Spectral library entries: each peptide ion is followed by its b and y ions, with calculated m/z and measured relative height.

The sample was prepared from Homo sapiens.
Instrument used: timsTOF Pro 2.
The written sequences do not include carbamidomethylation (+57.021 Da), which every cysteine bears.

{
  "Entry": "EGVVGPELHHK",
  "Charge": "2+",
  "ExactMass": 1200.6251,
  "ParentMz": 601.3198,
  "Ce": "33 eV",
  "mz": [284.172, 286.140, 385.208, 421.231, 442.230, 534.315, 663.357, 668.325, 760.410, 781.409, 817.432, 916.500, 918.468, 1015.568, 1072.590],
  "intensity": [84, 53, 72, 65, 64, 82, 70, 58, 89, 40, 95, 100, 53, 73, 66],
  "label": ["y2", "b3", "b4", "y3", "b5", "y4", "y5", "b7", "y6", "b8", "y7", "y8", "b9", "y9", "y10"]
}

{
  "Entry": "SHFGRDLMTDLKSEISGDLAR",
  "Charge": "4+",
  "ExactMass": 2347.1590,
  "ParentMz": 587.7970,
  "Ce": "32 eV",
  "mz": [225.098, 350.662, 372.167, 472.724, 474.267, 523.248, 531.289, 538.291, 580.761, 594.833, 618.321, 637.303, 700.316, 702.870, 731.405, 744.867, 768.390, 809.388, 813.400, 824.932, 860.447, 947.479, 995.470, 1045.488, 1062.541, 1075.574, 1160.515, 1273.599, 1303.685],
  "intensity": [35, 27, 28, 60, 31, 100, 25, 52, 25, 35, 92, 70, 31, 54, 51, 26, 56, 65, 29, 34, 25, 32, 31, 24, 26, 24, 32, 12, 20],
  "label": ["b2", "b6 2+", "b3", "b8 2+", "y4", "b9 2+", "y5", "y10 2+", "b10 2+", "y11 2+", "y6", "b11 2+", "b6", "y13 2+", "y7", "b13 2+", "y14 2+", "b14 2+", "b7", "y15 2+", "y8", "y9", "b18 2+", "b9", "y19 2+", "y10", "b10", "b11", "y12"]
}

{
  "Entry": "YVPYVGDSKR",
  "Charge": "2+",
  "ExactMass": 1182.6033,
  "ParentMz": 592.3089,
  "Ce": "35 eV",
  "mz": [303.214, 360.192, 390.246, 505.273, 523.255, 562.294, 661.363, 824.426, 921.479],
  "intensity": [42, 23, 14, 32, 23, 100, 93, 60, 69],
  "label": ["y2", "b3", "y3", "y4", "b4", "y5", "y6", "y7", "y8"]
}

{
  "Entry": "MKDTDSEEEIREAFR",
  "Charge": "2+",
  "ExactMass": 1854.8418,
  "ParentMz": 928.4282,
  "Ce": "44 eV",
  "mz": [393.224, 791.452, 807.319, 920.495, 1065.404, 1334.589],
  "intensity": [72, 100, 34, 23, 55, 100],
  "label": ["y3", "y6", "b7", "y7", "b9", "b11"]
}

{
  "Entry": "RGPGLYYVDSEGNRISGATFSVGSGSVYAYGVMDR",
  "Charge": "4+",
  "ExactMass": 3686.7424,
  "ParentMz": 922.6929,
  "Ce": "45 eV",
  "mz": [290.146, 421.186, 537.258, 577.276, 644.352, 740.340, 807.415, 811.377, 839.421, 911.448, 974.440, 997.490, 1021.510, 1071.024, 1073.508, 1114.540, 1160.541, 1164.074, 1217.562, 1237.585, 1304.594, 1361.615],
  "intensity": [22, 48, 52, 64, 48, 52, 63, 50, 59, 64, 100, 74, 9, 66, 46, 66, 18, 53, 49, 33, 84, 36],
  "label": ["y2", "y3", "y9 2+", "y5", "b6", "y6", "b7", "y7", "b15 2+", "b17 2+", "y8", "b19 2+", "b9", "b20 2+", "y9", "b21 2+", "y10", "b22 2+", "y11", "b11", "y12", "y13"]
}

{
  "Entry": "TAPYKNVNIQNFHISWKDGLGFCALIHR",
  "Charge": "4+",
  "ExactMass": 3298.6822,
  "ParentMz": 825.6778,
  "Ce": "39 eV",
  "mz": [385.211, 425.262, 433.208, 458.745, 487.255, 501.274, 538.346, 609.383, 622.325, 675.346, 695.859, 764.389, 769.414, 786.909, 830.425, 886.967, 888.457, 916.482, 955.496, 957.487, 973.504, 1001.541, 1029.031, 1079.047, 1086.052, 1086.588, 1143.609, 1206.623, 1258.636, 1263.645],
  "intensity": [82, 40, 33, 94, 62, 46, 47, 66, 44, 16, 49, 100, 44, 62, 59, 64, 36, 31, 57, 32, 32, 41, 55, 39, 61, 35, 54, 27, 16, 31],
  "label": ["y6 2+", "y3", "b4", "y7 2+", "y8 2+", "b9 2+", "y4", "y5", "b11 2+", "b6", "b12 2+", "b13 2+", "y6", "y13 2+", "y14 2+", "y15 2+", "b8", "y7", "y16 2+", "b16 2+", "y8", "b9", "y17 2+", "b18 2+", "y18 2+", "y9", "y10", "y20 2+", "y11", "y21 2+"]
}

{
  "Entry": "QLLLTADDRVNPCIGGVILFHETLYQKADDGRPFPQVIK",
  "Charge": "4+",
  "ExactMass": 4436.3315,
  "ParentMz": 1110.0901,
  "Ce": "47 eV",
  "mz": [260.197, 468.318, 578.827, 640.403, 748.880, 755.430, 805.422, 870.457, 911.978, 968.520, 1053.055, 1125.626, 1239.669, 1308.203, 1484.273],
  "intensity": [86, 75, 69, 100, 68, 70, 78, 10, 83, 79, 66, 59, 67, 76, 93],
  "label": ["y2", "b4", "y10 2+", "b6", "b13 2+", "b7", "b14 2+", "b8", "b17 2+", "b18 2+", "y18 2+", "b10", "b11", "y22 2+", "b26 2+"]
}

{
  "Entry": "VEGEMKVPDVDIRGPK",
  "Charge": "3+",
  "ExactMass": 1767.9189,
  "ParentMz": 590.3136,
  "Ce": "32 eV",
  "mz": [285.690, 392.737, 457.288, 498.777, 546.223, 548.311, 570.372, 612.359, 674.318, 677.879, 685.399, 742.401, 770.911, 773.386, 784.468, 835.433, 899.495, 985.466, 996.547, 1095.616],
  "intensity": [13, 44, 26, 45, 21, 23, 29, 56, 9, 27, 25, 20, 100, 40, 30, 39, 27, 24, 52, 10],
  "label": ["y5 2+", "y7 2+", "y4", "y9 2+", "b5", "y10 2+", "y5", "y11 2+", "b6", "y12 2+", "y6", "y13 2+", "y14 2+", "b7", "y7", "y15 2+", "y8", "b9", "y9", "y10"]
}

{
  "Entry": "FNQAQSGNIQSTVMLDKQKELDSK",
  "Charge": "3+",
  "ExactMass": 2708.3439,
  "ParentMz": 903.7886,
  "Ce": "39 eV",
  "mz": [234.145, 262.119, 390.177, 461.214, 488.277, 589.273, 591.298, 602.333, 667.853, 676.305, 717.387, 719.393, 767.911, 811.427, 847.369, 875.456, 1017.530, 1061.046, 1090.574, 1124.555, 1125.076, 1160.594, 1224.624, 1238.610, 1282.126],
  "intensity": [59, 22, 71, 45, 69, 53, 32, 6, 59, 49, 54, 49, 36, 100, 23, 56, 28, 74, 12, 49, 38, 59, 39, 30, 41],
  "label": ["y2", "b2", "b3", "b4", "y8 2+", "b5", "y5", "y10 2+", "y11 2+", "b6", "y12 2+", "y6", "y13 2+", "y14 2+", "b8", "y15 2+", "y18 2+", "y19 2+", "y9", "b20 2+", "y20 2+", "y21 2+", "y22 2+", "b22 2+", "b23 2+"]
}

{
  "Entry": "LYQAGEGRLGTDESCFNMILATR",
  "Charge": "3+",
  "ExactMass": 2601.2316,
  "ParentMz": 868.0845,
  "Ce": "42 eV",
  "mz": [347.204, 405.213, 460.288, 483.266, 523.275, 563.281, 573.372, 704.412, 818.455, 819.365, 875.437, 949.921, 965.524, 970.969, 988.521, 1015.441, 1045.542, 1064.001, 1099.520, 1125.554, 1163.549, 1164.043, 1212.586, 1245.081],
  "intensity": [55, 61, 32, 54, 40, 55, 46, 46, 64, 100, 32, 56, 22, 45, 43, 52, 29, 45, 53, 8, 55, 36, 34, 52],
  "label": ["y3", "b3", "y4", "y8 2+", "b10 2+", "y9 2+", "y5", "y6", "y7", "b15 2+", "b8", "b17 2+", "y8", "y17 2+", "b9", "b18 2+", "b10", "y19 2+", "y20 2+", "y9", "y21 2+", "b21 2+", "y10", "y22 2+"]
}

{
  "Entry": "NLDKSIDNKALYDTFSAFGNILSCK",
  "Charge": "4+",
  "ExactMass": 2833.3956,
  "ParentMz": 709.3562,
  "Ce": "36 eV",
  "mz": [394.175, 507.260, 606.833, 622.311, 734.387, 745.878, 786.399, 791.408, 796.402, 913.452, 938.476, 948.971, 1009.514, 1096.546, 1108.037, 1212.658, 1246.628],
  "intensity": [49, 97, 73, 71, 57, 78, 87, 100, 72, 47, 67, 62, 74, 61, 61, 33, 39],
  "label": ["y3", "y4", "b11 2+", "y11 2+", "y6", "b13 2+", "b7", "y7", "b14 2+", "b16 2+", "y8", "b17 2+", "y9", "y10", "b20 2+", "b11", "y22 2+"]
}